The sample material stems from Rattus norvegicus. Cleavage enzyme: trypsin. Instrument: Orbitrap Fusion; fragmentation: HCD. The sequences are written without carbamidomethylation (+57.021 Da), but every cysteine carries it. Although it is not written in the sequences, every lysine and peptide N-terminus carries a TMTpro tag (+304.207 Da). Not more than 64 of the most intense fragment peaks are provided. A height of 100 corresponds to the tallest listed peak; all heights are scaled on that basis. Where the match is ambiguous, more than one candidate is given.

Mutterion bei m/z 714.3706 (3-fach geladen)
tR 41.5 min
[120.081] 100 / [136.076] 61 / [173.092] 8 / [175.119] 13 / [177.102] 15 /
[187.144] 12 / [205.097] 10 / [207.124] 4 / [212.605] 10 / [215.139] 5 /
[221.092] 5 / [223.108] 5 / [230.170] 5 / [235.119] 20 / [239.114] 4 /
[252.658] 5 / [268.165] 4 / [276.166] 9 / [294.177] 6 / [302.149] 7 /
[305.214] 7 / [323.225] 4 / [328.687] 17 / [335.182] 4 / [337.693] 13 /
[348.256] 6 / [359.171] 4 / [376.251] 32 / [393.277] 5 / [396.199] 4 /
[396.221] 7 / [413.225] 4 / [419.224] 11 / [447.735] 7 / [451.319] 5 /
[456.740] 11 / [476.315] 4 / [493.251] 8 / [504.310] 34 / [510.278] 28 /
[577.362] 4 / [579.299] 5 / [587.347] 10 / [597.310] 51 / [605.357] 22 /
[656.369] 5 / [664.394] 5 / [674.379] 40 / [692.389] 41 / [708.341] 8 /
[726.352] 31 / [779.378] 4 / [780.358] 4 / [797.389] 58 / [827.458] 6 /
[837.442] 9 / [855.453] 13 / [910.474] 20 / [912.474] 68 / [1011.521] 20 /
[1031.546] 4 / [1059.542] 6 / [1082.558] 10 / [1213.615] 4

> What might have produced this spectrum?
AQTSYGFATLAESPHTR
Assignment confidence: very strong
Close rivals: nothing close

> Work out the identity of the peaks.
120.08 imm F, 136.08 imm Y, 173.09 AT internal, 175.12 y1, 177.10 GF-CO internal, 187.14 TL-CO internal, 205.10 GF internal, 207.12 PH-CO internal, 215.14 TL internal, 221.09 YG internal, 235.12 PH internal, 239.11 HT internal, 276.17 y2, 305.21 cleaved tag, 348.26 a1, 376.25 b1, 396.20 y3-NH3, 413.23 y3, 476.32 a2, 493.25 y4-NH3, 504.31 b2, 510.28 y4, 577.36 a3, 579.30 y5-H2O, 587.35 b3-H2O, 597.31 y5, 605.36 b3, 664.39 a4, 674.38 b4-H2O, 692.39 b4, 708.34 y6-H2O, 726.35 y6, 779.38 y7-H2O, 780.36 y7-NH3, 797.39 y7, 827.46 a5, 837.44 b5-H2O, 855.45 b5, 910.47 y8, 912.47 b6, 1011.52 y9, 1031.55 a7, 1059.54 b7, 1082.56 y10, 1213.62 b9-H2O

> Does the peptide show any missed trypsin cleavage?
No site was missed.

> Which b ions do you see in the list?
b1, b2, b3, b4, b5, b6 and b7.

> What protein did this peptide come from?
C2 calcium-dependent domain containing 4C (C2cd4c, A0ABK0LDH7), residues 144 to 160.

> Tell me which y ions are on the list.
y1, y2, y3, y4, y5, y6, y7, y8, y9 and y10.